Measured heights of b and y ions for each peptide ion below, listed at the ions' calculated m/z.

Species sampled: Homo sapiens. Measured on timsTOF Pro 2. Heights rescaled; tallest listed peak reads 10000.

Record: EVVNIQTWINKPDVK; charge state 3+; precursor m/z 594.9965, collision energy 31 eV
229.118;2527 (b2),
361.208;5273 (y3),
407.245;5713 (y7++),
442.230;6372 (b4),
458.261;5825 (y4),
550.809;3296 (y9++),
586.356;5386 (y5),
614.838;5054 (y10++),
671.380;3296 (y11++),
700.399;6704 (y6),
728.401;10000 (y12++),
769.404;8242 (b13++),
777.936;5386 (y13++),
813.483;2197 (y7),
1100.610;3625 (y9)

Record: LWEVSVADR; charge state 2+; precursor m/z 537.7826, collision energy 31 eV
290.146;2357 (y2),
300.171;1260 (b2),
429.213;1951 (b3),
460.251;2683 (y4),
528.282;2277 (b4),
547.283;8047 (y5),
646.352;10000 (y6),
775.394;7197 (y7),
961.474;2317 (y8)

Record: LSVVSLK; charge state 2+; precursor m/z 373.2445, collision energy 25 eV
300.192;9160 (b3),
347.229;10000 (y3),
399.260;4299 (b4),
446.297;4673 (y4),
486.292;2242 (b5),
632.398;8315 (y6)

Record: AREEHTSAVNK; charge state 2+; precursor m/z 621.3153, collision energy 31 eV
261.156;6250 (y2),
360.224;2500 (y3),
431.261;10000 (y4),
486.231;6665 (b4),
619.341;8335 (y6),
623.290;9585 (b5),
724.337;5835 (b6),
811.369;5000 (b7),
882.406;7085 (b8),
981.475;4792 (b9)